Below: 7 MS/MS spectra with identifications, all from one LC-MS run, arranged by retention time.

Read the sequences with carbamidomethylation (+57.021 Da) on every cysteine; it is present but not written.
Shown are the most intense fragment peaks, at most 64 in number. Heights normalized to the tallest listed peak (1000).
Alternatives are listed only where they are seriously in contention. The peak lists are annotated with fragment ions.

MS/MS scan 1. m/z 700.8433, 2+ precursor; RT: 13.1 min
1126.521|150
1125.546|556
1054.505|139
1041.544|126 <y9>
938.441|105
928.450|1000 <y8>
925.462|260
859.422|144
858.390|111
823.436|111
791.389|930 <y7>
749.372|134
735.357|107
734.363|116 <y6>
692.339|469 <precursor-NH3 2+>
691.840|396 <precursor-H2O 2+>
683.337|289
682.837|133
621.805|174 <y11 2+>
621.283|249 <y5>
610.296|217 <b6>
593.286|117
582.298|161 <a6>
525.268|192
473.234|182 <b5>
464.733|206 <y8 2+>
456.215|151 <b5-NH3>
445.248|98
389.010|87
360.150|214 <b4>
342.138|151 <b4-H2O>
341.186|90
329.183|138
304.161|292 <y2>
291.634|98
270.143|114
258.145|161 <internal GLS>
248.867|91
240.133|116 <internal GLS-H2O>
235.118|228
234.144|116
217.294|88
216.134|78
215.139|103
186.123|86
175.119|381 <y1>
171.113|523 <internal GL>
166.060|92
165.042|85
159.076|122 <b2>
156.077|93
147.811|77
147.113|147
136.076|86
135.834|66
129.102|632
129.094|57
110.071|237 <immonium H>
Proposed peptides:
1. TGSNIHGLSTEER 0.99
Modified residues: none
Molecular formula: C56H93N19O23
Calculated mass: 1399.6692 Da
Protein match: Guanosine-3',5'-bis(diphosphate) 3'-pyrophosphohydrolase (spoT, Q9KNM2)

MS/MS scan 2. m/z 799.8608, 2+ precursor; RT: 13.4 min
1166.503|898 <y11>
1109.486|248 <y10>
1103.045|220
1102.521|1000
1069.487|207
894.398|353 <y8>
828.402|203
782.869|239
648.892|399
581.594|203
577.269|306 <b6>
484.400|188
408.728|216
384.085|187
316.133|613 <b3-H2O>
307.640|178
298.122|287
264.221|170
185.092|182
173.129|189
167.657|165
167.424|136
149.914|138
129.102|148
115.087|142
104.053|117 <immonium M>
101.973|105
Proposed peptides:
1. MTTVGSQDTTGPM(ox)TR 0.90
Modified residues: oxidation on M13
Molecular formula: C62H107N19O26S2
Calculated mass: 1597.7076 Da
Protein match: Aconitate hydratase B (VC_0604, Q9KUB8)

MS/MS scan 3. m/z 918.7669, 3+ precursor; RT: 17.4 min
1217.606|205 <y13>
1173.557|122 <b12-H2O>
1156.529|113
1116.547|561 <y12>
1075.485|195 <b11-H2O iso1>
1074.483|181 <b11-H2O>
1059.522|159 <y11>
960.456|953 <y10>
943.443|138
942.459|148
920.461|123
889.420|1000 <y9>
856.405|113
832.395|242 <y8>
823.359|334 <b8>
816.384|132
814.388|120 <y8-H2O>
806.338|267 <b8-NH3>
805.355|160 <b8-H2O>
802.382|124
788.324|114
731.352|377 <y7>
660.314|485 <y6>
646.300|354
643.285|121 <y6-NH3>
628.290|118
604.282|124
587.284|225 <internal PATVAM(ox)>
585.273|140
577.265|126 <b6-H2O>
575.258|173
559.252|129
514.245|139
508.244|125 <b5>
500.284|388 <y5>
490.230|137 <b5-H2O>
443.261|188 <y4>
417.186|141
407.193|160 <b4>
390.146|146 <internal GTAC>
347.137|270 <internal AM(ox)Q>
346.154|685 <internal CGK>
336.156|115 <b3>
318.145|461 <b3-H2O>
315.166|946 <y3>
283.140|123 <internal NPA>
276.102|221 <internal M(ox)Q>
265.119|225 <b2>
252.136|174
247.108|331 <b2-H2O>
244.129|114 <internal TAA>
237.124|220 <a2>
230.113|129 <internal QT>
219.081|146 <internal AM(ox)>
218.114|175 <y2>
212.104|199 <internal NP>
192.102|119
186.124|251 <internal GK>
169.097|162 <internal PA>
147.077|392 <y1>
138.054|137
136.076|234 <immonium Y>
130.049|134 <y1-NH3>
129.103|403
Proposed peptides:
1. YTAATSNNPATVAM(ox)QTGVAGTACGKPAQ 0.99
Modified residues: oxidation on M14
Molecular formula: C113H184N34O42S2
Calculated mass: 2753.2749 Da
Protein match: MSHA pilin protein MshA (VC_0409, H9L4Q5)

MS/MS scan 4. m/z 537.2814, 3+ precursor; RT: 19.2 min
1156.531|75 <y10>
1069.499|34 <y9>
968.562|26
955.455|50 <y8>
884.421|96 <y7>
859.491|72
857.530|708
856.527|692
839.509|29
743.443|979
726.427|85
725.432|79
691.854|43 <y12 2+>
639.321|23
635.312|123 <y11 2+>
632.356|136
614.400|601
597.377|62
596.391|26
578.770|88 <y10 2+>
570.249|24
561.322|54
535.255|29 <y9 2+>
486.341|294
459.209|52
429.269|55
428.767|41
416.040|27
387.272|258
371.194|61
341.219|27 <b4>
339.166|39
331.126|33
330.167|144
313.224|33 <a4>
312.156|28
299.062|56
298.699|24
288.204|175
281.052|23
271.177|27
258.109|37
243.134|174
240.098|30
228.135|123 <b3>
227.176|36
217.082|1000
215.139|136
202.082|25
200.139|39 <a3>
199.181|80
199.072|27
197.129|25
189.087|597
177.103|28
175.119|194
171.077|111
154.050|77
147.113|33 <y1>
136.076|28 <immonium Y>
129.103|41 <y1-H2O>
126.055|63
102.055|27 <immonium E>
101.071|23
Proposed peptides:
1. GGLILSNAGEEMYKK 0.90
Modified residues: none
Molecular formula: C70H116N18O23S
Calculated mass: 1608.8181 Da
Protein match: Serine hydroxymethyltransferase 1 (glyA1, Q9KTG1)
Likely co-fragmented peptide: SEIEQVVLR, 2+, precursor 536.80. Ions: y1 175.119, b2 217.082, y2 288.204, b3 330.167, y3 387.272, b4 459.209, y4 486.341, y5 614.400, y6 743.443, y7 856.527

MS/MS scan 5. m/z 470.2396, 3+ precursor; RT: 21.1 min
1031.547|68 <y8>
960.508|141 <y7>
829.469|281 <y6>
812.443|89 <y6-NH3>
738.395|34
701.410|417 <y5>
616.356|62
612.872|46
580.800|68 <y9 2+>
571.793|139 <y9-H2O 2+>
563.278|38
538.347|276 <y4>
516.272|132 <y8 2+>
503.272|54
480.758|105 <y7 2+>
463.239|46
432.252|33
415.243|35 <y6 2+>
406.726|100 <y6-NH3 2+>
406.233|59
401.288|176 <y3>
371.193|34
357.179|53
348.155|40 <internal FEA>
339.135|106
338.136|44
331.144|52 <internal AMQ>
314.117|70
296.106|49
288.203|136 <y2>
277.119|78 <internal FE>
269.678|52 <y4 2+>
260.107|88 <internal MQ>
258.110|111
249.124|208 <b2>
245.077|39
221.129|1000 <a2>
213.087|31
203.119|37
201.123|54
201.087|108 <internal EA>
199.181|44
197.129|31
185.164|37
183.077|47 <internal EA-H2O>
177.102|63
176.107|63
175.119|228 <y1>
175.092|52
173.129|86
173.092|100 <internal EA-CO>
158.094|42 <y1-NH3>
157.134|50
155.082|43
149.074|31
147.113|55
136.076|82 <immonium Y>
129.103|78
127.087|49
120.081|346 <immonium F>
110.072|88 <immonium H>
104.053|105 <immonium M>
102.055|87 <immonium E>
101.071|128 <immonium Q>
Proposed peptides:
1. TFEAMQYHLLR 0.99
Modified residues: none
Molecular formula: C64H97N17O17S
Calculated mass: 1407.6969 Da
Protein match: Ribonucleoside-diphosphate reductase (VC_1256, Q9KSK0)

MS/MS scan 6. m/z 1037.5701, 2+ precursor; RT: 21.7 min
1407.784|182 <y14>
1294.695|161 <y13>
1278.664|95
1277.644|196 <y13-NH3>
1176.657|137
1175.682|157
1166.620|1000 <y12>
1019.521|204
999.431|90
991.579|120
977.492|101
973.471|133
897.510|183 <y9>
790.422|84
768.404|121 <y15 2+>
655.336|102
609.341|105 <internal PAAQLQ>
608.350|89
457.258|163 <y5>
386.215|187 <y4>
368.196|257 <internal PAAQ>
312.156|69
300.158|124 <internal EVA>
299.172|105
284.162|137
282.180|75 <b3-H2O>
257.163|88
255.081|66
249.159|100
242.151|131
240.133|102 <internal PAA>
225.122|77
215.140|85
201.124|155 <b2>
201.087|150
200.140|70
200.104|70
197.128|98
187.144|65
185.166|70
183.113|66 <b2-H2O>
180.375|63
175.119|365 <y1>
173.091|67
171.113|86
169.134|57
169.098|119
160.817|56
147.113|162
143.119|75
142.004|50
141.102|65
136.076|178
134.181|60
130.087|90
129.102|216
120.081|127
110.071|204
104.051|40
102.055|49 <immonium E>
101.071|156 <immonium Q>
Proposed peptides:
1. VTVPAAQLQPGDVIEVAPGGR 0.90
Modified residues: none
Molecular formula: C91H152N26O29
Calculated mass: 2073.1219 Da
Protein match: P-type Zn(2+) transporter (VC_1033, Q9KT72)

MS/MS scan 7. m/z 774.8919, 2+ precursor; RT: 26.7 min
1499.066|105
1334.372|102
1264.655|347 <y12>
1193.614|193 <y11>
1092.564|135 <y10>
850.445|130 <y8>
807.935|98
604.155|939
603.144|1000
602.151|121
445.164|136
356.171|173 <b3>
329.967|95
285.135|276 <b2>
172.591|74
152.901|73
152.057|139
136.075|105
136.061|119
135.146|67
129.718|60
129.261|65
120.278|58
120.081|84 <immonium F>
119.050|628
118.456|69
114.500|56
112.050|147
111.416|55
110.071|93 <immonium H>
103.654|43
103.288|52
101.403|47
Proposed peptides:
1. FHATELFSLGAEAR 0.90
Modified residues: none
Molecular formula: C70H105N19O21
Calculated mass: 1547.7732 Da
Protein match: Outer membrane protein beta-barrel domain-containing protein (VC_1154, Q9KSV2)

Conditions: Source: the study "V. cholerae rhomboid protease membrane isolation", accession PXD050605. Sampled organism(s): Vibrio cholerae O1 biovar El Tor str. N16961. Recorded for this sample: strain: N16961; material: membrane fraction; fraction: gel band 10. enzyme=trypsin. MS instrument: Orbitrap Fusion Lumos.